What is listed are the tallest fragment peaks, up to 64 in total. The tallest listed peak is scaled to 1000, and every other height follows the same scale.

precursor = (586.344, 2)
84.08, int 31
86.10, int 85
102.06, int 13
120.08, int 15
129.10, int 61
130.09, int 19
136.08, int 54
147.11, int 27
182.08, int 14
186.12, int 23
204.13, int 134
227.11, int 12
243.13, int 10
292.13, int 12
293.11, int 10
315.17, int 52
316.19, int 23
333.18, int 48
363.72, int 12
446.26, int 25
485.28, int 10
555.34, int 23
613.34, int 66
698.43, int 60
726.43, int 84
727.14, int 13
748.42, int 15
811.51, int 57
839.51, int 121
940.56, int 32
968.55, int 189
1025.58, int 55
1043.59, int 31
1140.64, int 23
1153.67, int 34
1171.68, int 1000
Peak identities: 147.11 (y1), 204.13 (y2), 333.18 (y3), 446.26 (y4), 485.28 (b4), 613.34 (b5), 726.43 (b6), 363.72 (b6(2+)), 839.51 (b7), 968.55 (b8), 1025.58 (b9), 129.10 (y1-18), 130.09 (y1-17), 186.12 (y2-18), 315.17 (y3-18), 227.11 (b2-17), 698.43 (a6), 811.51 (a7), 940.56 (a8), 1171.68 (p), 84.08 (imm K-17), 86.10 (imm L/I), 102.06 (imm E)
Match: SRIQQIIEGK (0.99)
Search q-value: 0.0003 | From protein: Dynamin-like GTPase OPA1, mitochondrial (OPA1, O60313) | Residues whose order the peaks leave open: S1-Q4

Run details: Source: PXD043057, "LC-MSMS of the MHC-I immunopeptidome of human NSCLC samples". In terms of species, the sample is from Homo sapiens. Data were acquired on peptides that had not been treated with a protease. Run on orbitrap.